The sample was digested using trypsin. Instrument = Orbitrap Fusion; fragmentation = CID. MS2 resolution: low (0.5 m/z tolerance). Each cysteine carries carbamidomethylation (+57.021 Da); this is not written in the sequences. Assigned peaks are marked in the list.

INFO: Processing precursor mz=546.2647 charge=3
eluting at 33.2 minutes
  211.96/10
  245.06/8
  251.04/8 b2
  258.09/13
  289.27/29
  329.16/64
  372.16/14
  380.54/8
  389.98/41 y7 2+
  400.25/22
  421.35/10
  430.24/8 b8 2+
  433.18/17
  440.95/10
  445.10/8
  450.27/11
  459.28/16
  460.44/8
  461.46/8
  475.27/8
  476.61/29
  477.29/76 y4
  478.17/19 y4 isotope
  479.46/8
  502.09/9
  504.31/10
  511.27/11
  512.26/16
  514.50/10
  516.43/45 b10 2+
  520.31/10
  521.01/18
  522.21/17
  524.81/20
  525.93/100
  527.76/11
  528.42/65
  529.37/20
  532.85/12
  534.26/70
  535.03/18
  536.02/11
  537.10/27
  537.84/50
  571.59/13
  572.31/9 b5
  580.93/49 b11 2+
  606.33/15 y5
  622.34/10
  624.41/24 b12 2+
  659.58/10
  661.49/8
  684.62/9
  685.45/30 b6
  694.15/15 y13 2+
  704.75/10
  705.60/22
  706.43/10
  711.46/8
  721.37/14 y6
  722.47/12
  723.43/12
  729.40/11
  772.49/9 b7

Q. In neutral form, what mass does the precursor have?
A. 1635.772 Da, obtained as 3 × (m/z − 1.00728).

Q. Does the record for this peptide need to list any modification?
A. No, none to report.

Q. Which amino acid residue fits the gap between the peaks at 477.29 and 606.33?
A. The match is glutamate (E): gap 129.04, residue mass 129.04.

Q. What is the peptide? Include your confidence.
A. SYAHILSSGDESSQR - 0.99